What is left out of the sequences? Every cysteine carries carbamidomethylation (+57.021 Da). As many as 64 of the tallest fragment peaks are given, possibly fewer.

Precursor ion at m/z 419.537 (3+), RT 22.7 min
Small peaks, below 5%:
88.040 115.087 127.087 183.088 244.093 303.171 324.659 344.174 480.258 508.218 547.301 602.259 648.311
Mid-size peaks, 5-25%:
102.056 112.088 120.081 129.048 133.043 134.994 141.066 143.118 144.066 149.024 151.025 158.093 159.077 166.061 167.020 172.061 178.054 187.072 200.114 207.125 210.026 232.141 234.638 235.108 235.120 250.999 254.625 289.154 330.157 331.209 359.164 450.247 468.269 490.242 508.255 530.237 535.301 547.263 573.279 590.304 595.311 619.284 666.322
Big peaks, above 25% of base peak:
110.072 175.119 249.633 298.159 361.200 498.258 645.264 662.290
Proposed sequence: [Carbamyl]-RFAEDPHWR
Assignment confidence: 0.90
Mods: carbamylation on the N-terminus
Formula: C56H77N19O15
Organism: Candidatus Nitrospira
Precursor neutral mass: 1255.589 Da
Residues the ladder does not order: F2-E4
Peaks accounted for:
298.159 y4++
249.633 y3++
498.258 y3+
361.200 y2+
662.290 b5+
175.119 y1+
110.072 immonium H
645.264 b5-NH3+
235.120 internal PH
102.056 immonium E
120.081 immonium F
547.263 b4+
595.311 y4+
207.125 internal PH-CO
200.114 b1+
530.237 b4-NH3+
112.088 immonium R-NH3
158.093 y1-NH3+
330.157 b2-NH3+
344.174 y2-NH3+
88.040 immonium D

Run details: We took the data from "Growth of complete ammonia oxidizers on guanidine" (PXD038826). The sample was taken from Candidatus Nitrospira inopinata. Protein cleavage by trypsin. Data were collected with HCD fragmentation on Q Exactive HF.